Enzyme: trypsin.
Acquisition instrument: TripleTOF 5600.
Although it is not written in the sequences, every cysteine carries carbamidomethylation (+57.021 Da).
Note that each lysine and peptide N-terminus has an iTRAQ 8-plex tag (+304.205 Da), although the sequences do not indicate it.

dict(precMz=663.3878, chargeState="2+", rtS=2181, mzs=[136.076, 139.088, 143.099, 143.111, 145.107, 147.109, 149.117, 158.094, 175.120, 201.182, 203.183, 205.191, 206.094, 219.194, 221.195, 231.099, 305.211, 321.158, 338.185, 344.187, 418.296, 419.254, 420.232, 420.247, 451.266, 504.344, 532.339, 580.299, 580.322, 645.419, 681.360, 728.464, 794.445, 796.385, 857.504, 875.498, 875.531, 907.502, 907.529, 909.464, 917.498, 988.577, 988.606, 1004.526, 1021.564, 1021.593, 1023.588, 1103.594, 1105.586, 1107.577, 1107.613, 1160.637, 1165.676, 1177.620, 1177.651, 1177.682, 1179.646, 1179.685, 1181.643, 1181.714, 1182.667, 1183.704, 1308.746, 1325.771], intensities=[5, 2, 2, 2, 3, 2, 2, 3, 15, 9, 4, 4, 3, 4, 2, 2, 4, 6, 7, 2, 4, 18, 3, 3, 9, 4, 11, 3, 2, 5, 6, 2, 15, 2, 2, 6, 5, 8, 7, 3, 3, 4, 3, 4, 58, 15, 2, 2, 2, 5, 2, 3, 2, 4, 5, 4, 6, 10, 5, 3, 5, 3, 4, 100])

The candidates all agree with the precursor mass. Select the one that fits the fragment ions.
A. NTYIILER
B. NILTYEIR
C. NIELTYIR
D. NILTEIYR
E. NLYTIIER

Candidate D. Matched b and y fragment ions: 3 for A, 8 for B, 7 for C, 12 for D and 5 for E.

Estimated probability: 0.99
Fragment matches:
mz,ion
1325.771,precursor
419.254,b1
794.445,y6
175.120,y1
532.339,b2
451.266,y3
907.529,y7
338.185,y2
875.498,b5
321.158,y2-NH3
681.360,y5
645.419,b3
136.076,Imm-Y
504.344,a2
305.211,tag ion
158.094,y1-NH3
988.606,b6
580.299,y4
857.504,b5-H2O
728.464,b4-H2O